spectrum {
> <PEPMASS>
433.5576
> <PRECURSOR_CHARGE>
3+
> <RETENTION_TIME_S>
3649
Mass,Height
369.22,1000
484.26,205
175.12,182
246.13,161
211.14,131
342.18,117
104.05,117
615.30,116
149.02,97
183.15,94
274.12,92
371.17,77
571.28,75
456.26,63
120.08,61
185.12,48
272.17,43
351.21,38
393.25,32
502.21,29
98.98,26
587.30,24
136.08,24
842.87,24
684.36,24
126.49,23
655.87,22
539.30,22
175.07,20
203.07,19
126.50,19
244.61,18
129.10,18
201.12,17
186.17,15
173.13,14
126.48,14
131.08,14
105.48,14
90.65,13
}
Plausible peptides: {"C[+57.0215]LPLMLSDPPR": 0.99}
Modified residues: carbamidomethylation on C1
Formula: C56H95N15O16S2
Calculated monoisotopic mass: 1297.6523 Da
Precursor mass error: -1.0 ppm
Matched intensity: 85%
Protein match: RNA helicase (SMACR_03227, A0A8S8ZZ79)
Identified fragments: {"imm(M)": 104.05, "int. LS-CO": 173.13, "int. SD-CO": 175.07, "y1": 175.12, "int. LP-CO": 183.15, "y3^2": 185.12, "int. LS": 201.12, "int. SD": 203.07, "int. LP": 211.14, "a2": 246.13, "y2": 272.17, "b2": 274.12, "int. PLM": 342.18, "y3-H2O": 351.21, "y3": 369.22, "b3": 371.17, "a4": 456.26, "b4": 484.26, "y5": 571.28, "a5": 587.30, "b5": 615.30, "y6": 684.36}

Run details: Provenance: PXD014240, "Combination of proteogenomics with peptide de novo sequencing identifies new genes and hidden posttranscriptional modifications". The specimen is from Sordaria macrospora. Conditions of this sample: strain: R19027 (wild type); genotype: wild type; genome: PRJNA391581; material: mycelium; time: 7 days; medium: BMM liquid medium; method: trypsin digestion, pH 8. Protein digestion was performed with trypsin.